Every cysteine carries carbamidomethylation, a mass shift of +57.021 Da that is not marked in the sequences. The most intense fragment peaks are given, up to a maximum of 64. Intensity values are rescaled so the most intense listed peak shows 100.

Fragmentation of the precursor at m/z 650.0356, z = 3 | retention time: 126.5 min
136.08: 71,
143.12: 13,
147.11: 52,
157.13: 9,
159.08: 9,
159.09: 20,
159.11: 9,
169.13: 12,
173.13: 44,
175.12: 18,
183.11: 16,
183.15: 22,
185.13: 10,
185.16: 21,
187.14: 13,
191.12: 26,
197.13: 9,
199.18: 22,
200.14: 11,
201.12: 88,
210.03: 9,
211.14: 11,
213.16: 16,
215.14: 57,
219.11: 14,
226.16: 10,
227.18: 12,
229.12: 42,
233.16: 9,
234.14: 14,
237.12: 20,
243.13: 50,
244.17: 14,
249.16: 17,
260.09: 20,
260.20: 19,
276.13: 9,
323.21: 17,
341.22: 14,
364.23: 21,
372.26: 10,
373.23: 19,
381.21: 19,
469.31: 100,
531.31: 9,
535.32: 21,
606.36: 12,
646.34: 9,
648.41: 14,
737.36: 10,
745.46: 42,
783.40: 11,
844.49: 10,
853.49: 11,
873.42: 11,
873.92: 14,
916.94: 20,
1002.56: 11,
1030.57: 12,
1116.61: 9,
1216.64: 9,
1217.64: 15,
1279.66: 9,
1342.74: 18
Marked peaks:
| m/z | ion |
|---|---|
| 147.11 | y1 +K |
| 260.20 | y2 +L |
| 535.32 | y5 +AGF |
| 648.41 | y6 +I |
| 745.46 | y7 +P |
| 373.23 | y7++ |
| 1342.74 | y13 |
| 853.49 | y16++ +LLH |
| 243.13 | b2 +LE |
| 606.36 | b5 +LLH |
| 1002.56 | b9 |
| 1116.61 | b10 +N |
| 215.14 | a2 |
| 276.13 | int(AGF) |
| 364.23 | int(LLH) |
Possible peptides: {"LELLHPLGENSPIAGFLK": "99%"}
Share of listed intensity explained: 28%
Cleavages seen: 9 of 17
From protein: VOC domain-containing protein (PLOB_00009743, A0ABN8QSI6)
Location: 87-104

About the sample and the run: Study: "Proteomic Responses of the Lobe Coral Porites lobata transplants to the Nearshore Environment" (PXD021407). Sample source (organism): Porites lobata. Reciprocal transplant experiment with lobe coral colonies from a polluted nearshore site and a less polluted offshore site, testing whether the populations are locally adapted. Fragments of three colonies per population were back- or cross-transplanted for 30 days (4 origin-by-site treatments) and the coral host proteome was compared. Sample conditions: material: coral fragment; extract: host S9 post-mitochondrial protein fraction, tryptic digest. The peptides result from digestion with trypsin. Fragmentation: HCD; instrument: Q Exactive.